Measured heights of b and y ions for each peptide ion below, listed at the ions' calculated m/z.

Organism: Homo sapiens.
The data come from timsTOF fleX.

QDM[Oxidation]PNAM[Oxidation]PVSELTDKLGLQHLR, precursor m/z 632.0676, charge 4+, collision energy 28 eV
391.128|6909(b3) 482.806|5454(y8++) 553.320|6636(y4) 590.844|4272(y10++) 602.224|5000(b5) 647.385|7183(y11++) 673.261|7271(b6) 711.907|5908(y12++)
723.426|4182(y6) 755.423|6182(y13++) 804.957|6636(y14++) 820.296|5000(b7) 853.483|10000(y15++) 1180.680|3545(y10)

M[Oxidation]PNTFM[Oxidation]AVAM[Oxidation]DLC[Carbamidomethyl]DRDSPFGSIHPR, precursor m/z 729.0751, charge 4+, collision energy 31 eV
333.688|4597(y6++) 359.138|3914(b3) 409.231|5156(y3) 455.748|5591(y8++) 460.186|3665(b4) 522.315|1677(y4) 556.778|10000(y10++) 607.254|683(b5)
609.347|3540(y5) 634.828|2856(y11++) 666.368|2236(y6) 754.290|5156(b6) 772.357|4968(y13++) 813.437|1677(y7) 825.327|5527(b7) 828.899|5093(y14++)
886.413|5405(y15++) 910.489|3665(y8) 924.395|2546(b8) 959.930|5342(y16++) 995.432|5962(b9) 995.449|3914(y17++) 997.521|2422(y9) 1002.402|1242(b17++)
1044.983|2671(y18++) 1112.548|559(y10) 1124.463|2236(b19++) 1154.019|3416(y20++) 1257.495|559(b11)

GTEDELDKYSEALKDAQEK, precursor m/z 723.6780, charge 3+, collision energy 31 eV
359.690|5269(y6++) 475.251|6079(y4) 532.189|5947(b5) 559.788|9053(y10++) 645.273|3513(b6) 718.373|3242(y6) 762.881|6353(y13++) 819.423|10000(y14++)
831.457|6890(y7) 883.944|7163(y15++) 902.494|3108(y8) 941.457|9189(y16++) 1005.979|10000(y17++) 1011.961|5137(b18++) 1031.537|6758(y9) 1051.458|5674(b9)
1138.490|7568(b10) 1267.532|4460(b11)

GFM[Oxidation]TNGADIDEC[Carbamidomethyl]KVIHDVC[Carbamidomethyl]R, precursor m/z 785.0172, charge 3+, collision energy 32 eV
343.656|4216(y5++) 352.133|8555(b3) 453.180|1205(b4) 549.245|7349(y4) 567.223|7832(b5) 624.245|4216(b6) 658.316|6987(y10++) 686.304|1085(y5)
695.282|7109(b7) 772.371|7109(y12++) 799.388|1205(y6) 829.885|7227(y13++) 865.403|7954(y14++) 893.914|8433(y15++) 898.456|8315(y7) 950.936|8315(y16++)
1001.459|9038(y17++) 1026.551|5542(y8) 1074.977|10000(y18++)

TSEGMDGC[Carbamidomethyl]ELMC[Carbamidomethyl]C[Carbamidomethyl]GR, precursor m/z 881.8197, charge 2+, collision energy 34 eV
318.130|8794(b3) 375.151|7227(b4) 392.171|6265(y3) 506.192|5781(b5) 552.202|10000(y4) 621.218|4939(b6) 678.240|4819(b7) 683.242|6865(y5)
796.326|5059(y6) 838.271|6504(b8) 925.369|1085(y7) 1080.397|1205(b10) 1142.421|2529(y9) 1257.448|4097(y10) 1445.510|3613(y12)

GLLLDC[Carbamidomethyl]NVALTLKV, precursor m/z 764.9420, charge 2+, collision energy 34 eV
284.197|1236(b3) 359.265|4382(y3) 460.313|10000(y4) 573.397|1124(y5) 644.434|7305(y6) 743.503|5396(y7) 786.381|4158(b7) 857.545|5957(y8)
885.450|6743(b8) 956.487|2810(b9) 1017.576|4045(y9) 1132.603|7754(y10) 1245.687|2922(y11)

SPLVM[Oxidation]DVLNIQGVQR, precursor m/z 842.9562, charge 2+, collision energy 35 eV
459.267|4922(y4) 587.326|4768(y5) 700.410|4460(y6) 758.375|1692(b7) 814.453|3076(y7) 871.459|3230(b8) 927.537|8921(y8) 1026.605|10000(y9)
1098.586|3691(b10) 1141.632|6309(y10) 1226.645|5229(b11)

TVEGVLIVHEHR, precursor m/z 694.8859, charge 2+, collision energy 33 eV
312.178|3999(y2) 330.166|8267(b3) 387.187|4268(b4) 578.279|10000(y4) 677.348|8535(y5) 790.432|7998(y6) 811.492|2932(b8) 903.516|4934(y7)
1059.606|8936(y9) 1077.594|8135(b10) 1188.648|8936(y10)

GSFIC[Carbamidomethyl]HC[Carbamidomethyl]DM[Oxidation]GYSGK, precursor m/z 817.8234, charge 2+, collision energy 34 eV
565.244|10000(b5) 658.286|6250(y6) 702.303|3572(b6) 1070.403|5894(y9) 1124.396|1786(b9) 1230.434|3750(y10) 1344.481|3215(b11)

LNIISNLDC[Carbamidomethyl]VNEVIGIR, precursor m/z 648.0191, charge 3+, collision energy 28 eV
341.218|1840(b3) 345.224|3521(y3) 400.735|10000(y7++) 454.302|4880(b4) 458.309|4399(y4) 541.334|3760(b5) 557.377|4800(y5) 644.340|2159(y11++)
655.377|5122(b6) 686.420|7520(y6) 744.877|3679(y13++) 768.461|5361(b7) 800.462|9839(y7) 801.419|3679(y14++) 857.961|4480(y15++) 883.488|2240(b8)
899.531|2959(y8) 1043.519|800(b9) 1059.562|2800(y9) 1142.587|2561(b10)

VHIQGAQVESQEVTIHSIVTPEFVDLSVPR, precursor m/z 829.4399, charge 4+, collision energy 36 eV
371.240|6362(y3) 458.272|4343(y4) 478.277|2323(b4) 481.756|7173(b9++) 531.285|6265(y9++) 571.356|6265(y5) 606.336|2524(b6) 630.335|10000(y11++)
686.383|4949(y6) 734.394|1111(b7) 736.411|909(y13++) 785.452|5352(y7) 955.523|3635(y17++) 962.505|2222(b9) 1005.057|3535(y18++) 1028.545|6870(b19++)
1069.578|6968(y19++) 1079.069|7271(b20++) 1127.595|4849(b21++) 1158.615|5352(y10) 1192.116|6162(b22++) 1259.663|4849(y11) 1291.179|909(y23++)

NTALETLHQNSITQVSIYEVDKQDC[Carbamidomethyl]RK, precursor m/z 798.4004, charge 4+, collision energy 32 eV
400.219|2148(b4) 770.875|10000(y12++) 820.409|2644(y13++) 934.962|6196(y15++) 1048.520|992(y8) 1092.042|5205(y18++) 1177.563|909(y9) 1209.586|3389(b11)